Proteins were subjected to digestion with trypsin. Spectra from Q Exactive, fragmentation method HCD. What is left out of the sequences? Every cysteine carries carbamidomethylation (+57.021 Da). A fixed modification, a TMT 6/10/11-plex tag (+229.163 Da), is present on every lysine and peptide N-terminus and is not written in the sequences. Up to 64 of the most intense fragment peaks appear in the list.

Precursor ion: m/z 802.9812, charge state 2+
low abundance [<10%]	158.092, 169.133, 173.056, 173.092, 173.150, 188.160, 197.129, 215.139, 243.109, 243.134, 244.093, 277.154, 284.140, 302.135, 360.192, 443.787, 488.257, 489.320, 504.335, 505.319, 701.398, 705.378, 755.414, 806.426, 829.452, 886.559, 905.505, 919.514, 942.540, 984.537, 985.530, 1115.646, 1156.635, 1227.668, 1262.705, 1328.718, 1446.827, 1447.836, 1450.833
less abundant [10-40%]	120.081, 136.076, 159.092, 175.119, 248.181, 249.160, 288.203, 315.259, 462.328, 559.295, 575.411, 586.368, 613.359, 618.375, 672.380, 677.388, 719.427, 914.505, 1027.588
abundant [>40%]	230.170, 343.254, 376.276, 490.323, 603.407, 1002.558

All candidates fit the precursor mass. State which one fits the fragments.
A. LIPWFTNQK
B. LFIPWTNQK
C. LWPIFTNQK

Option: B; peptide: LFIPWTNQK. Counting the matched b and y ions gives 6 for A, 11 for B and 6 for C.

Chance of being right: 99%
Assigned peaks:
m/z 376.276: y1
m/z 504.335: y2
m/z 618.375: y3
m/z 719.427: y4
m/z 905.505: y5
m/z 1002.558: y6
m/z 1115.646: y7
m/z 1262.705: y8
m/z 343.254: b1
m/z 490.323: b2
m/z 603.407: b3
m/z 985.530: y6-NH3
m/z 315.259: a1
m/z 462.328: a2
m/z 575.411: a3
m/z 243.109: int NQ
m/z 284.140: int PW
m/z 120.081: imm F
m/z 159.092: imm W
m/z 230.170: cleaved tag